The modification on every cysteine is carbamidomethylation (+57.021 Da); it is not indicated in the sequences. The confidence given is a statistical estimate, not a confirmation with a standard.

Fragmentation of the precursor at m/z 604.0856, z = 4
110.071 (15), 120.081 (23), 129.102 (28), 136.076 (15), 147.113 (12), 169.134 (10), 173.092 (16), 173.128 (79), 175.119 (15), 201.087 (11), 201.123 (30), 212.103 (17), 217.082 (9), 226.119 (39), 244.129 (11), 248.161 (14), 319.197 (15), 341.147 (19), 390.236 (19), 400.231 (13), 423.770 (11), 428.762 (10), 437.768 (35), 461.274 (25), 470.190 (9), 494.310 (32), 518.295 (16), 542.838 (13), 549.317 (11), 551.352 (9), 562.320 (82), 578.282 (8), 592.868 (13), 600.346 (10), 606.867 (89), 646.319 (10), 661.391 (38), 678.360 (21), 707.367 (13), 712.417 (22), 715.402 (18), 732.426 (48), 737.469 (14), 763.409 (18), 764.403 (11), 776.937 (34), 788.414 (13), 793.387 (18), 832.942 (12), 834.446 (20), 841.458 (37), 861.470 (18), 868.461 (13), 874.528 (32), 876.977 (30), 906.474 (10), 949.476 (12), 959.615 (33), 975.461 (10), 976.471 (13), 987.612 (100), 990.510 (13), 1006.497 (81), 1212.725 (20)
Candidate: GIRPLISHIPQPNEEAVTAAATK (near certain, 99%)
Chemical formula: C106H177N31O33
Monoisotopic mass: 2412.3125 Da
Precursor mass error: +0.3 ppm
Protein's organism: Toxoplasma gondii
Fragment ions:
110.071 15 imm. H
120.081 23 ?
129.102 28 y1-H2O
136.076 15 ?
147.113 12 y1
169.134 10 ?
173.092 16 int TA
173.128 79 int IS-CO
175.119 15 ?
201.087 11 int EA
201.123 30 int IS
212.103 17 int PN
217.082 9 ?
226.119 39 int PQ
244.129 11 int TAA
248.161 14 y2
319.197 15 y3
341.147 19 int PNE
390.236 19 y4
400.231 13 ?
423.770 11 ?
428.762 10 b8-H2O²⁺
437.768 35 b8²⁺
461.274 25 y5
470.190 9 int PNEE
494.310 32 b9²⁺
518.295 16 b14³⁺
542.838 13 b10²⁺
549.317 11 ?
551.352 9 ?
562.320 82 y6
578.282 8 ?
592.868 13 ?
600.346 10 ?
606.867 89 b11²⁺
646.319 10 ?
661.391 38 y7
678.360 21 ?
707.367 13 ?
712.417 22 b13²⁺
715.402 18 y8-NH3
732.426 48 y8
737.469 14 b7
763.409 18 ?
764.403 11 ?
776.937 34 b14²⁺
788.414 13 ?
793.387 18 ?
832.942 12 b15-NH3²⁺
834.446 20 ?
841.458 37 b15²⁺
861.470 18 y9
868.461 13 b16-NH3²⁺
874.528 32 b8
876.977 30 b16²⁺
906.474 10 ?
949.476 12 ?
959.615 33 a9
975.461 10 ?
976.471 13 ?
987.612 100 b9
990.510 13 y10
1006.497 81 ?
1212.725 20 b11

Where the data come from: The biological material was derived from Toxoplasma gondii ME49. Sample details: strain: ME49; extract: in-gel tryptic digest. Peptides were produced with trypsin as the protease. The mass spectrometer used for acquisition was Orbitrap Eclipse.